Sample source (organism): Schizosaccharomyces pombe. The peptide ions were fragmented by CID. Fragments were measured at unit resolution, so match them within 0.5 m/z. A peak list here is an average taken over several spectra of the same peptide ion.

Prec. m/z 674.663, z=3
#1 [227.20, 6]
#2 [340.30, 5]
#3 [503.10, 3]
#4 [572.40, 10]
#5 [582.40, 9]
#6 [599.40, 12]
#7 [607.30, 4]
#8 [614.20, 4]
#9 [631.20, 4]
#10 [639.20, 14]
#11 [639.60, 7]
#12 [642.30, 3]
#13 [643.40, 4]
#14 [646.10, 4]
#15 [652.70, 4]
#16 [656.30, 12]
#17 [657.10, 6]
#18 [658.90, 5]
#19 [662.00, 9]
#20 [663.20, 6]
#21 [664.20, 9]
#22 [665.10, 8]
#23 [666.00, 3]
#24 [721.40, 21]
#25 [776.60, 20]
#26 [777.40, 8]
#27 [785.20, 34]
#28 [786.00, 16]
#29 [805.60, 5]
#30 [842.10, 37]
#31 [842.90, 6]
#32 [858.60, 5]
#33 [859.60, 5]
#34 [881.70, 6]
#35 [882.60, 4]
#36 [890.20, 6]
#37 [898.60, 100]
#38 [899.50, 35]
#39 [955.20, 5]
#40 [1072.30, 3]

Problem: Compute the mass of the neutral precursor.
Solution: The m/z less the proton mass (1.00728), all multiplied by 3, is 2020.967 Da.

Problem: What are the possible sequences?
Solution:
#1 LLLLQDYSSWTHGNSC(cam)K, probability 0.99

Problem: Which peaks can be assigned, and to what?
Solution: 582.40 y10++, 664.20 y11++ +Y, 721.40 y12++ +D, 785.20 y13++ +Q, 842.10 y14++ +L, 898.60 y15++ +L, 599.40 y15+++, 955.20 y16++ +L, 227.20 b2 +LL, 340.30 b3 +L, 858.60 b15++, 776.60 y13-H2O++

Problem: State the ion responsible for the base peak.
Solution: m/z 898.60 is assigned as y15++, that is, the last 15 residues (LLQDYSSWTHGNSCK), charge 2+.

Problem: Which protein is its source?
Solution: Putative ribosomal RNA-processing protein 12 (rrp12, Q9C0X8), residues 123 to 139.

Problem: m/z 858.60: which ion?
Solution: m/z 858.60 represents b15++, namely the first 15 residues (LLLLQDYSSWTHGNS), charge 2+.